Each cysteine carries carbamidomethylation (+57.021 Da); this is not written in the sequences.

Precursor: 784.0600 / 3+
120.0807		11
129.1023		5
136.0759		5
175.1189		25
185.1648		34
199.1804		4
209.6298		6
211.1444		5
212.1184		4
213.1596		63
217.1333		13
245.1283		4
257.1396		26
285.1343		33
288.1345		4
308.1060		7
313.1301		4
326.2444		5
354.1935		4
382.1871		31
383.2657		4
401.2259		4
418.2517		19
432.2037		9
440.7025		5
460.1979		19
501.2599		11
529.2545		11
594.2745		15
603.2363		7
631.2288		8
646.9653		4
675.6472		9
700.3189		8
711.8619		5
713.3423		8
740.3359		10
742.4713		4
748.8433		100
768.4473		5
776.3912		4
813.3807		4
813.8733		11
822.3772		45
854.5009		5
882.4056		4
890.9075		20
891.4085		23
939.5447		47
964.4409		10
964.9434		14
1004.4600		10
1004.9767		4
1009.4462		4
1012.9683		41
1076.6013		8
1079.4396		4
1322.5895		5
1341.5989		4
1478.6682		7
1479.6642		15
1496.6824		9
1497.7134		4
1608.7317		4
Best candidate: VLLPFHFPGSFVEEMSDSRR (prob. 0.99)
Modifications: none
Formula: C107H160N28O30S
Precursor error: +0.2 ppm
Share of listed intensity explained: 75%
Source protein: Protein THEMIS2 (THEMIS2, Q5TEJ8)
Protein positions: 420-439
Measured neutral mass: 2349.158 Da
Order not shown by the fragments: V1-L2, G9-V12, E14-D17, S18-R19
Fragment ions:
120.0807		11 = Imm-F
129.1023		5 = n/a
136.0759		5 = n/a
175.1189		25 = y1
185.1648		34 = a2
199.1804		4 = n/a
209.6298		6 = y3^2+
211.1444		5 = int LP
212.1184		4 = n/a
213.1596		63 = b2
217.1333		13 = int PF-28
245.1283		4 = int PF
257.1396		26 = int FH-28
285.1343		33 = int FH
288.1345		4 = n/a
308.1060		7 = n/a
313.1301		4 = n/a
326.2444		5 = b3
354.1935		4 = n/a
382.1871		31 = int PFH
383.2657		4 = n/a
401.2259		4 = y3-17
418.2517		19 = y3
432.2037		9 = int FHF
440.7025		5 = y7^2+
460.1979		19 = n/a
501.2599		11 = n/a
529.2545		11 = int PFHF
594.2745		15 = n/a
603.2363		7 = n/a
631.2288		8 = n/a
646.9653		4 = n/a
675.6472		9 = y17^3+
700.3189		8 = y12^2+
711.8619		5 = n/a
713.3423		8 = y18^3+
740.3359		10 = y13-17^2+
742.4713		4 = n/a
748.8433		100 = y13^2+
768.4473		5 = n/a
776.3912		4 = n/a
813.3807		4 = y14-18^2+
813.8733		11 = n/a
822.3772		45 = y14^2+
854.5009		5 = b7
882.4056		4 = n/a
890.9075		20 = y15^2+
891.4085		23 = y15^2+ iso1
939.5447		47 = n/a
964.4409		10 = y16^2+
964.9434		14 = y16^2+ iso1
1004.4600		10 = y17-17^2+
1004.9767		4 = n/a
1009.4462		4 = y8
1012.9683		41 = y17^2+
1076.6013		8 = n/a
1079.4396		4 = n/a
1322.5895		5 = n/a
1341.5989		4 = n/a
1478.6682		7 = y13-18
1479.6642		15 = y13-17
1496.6824		9 = y13
1497.7134		4 = n/a
1608.7317		4 = n/a

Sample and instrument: Species of origin: Homo sapiens. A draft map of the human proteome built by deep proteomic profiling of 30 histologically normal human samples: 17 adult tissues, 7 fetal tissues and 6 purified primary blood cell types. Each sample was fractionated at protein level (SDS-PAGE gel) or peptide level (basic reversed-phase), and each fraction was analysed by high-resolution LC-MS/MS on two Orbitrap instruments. The sample: clinical group: histologically normal; time: adult; material: monocytes; extract: basic reversed-phase peptide fractionation; method: basic reversed-phase fractionation, LTQ Orbitrap Elite; fraction: 06. The protease used was trypsin. MS2 fragmentation method: HCD.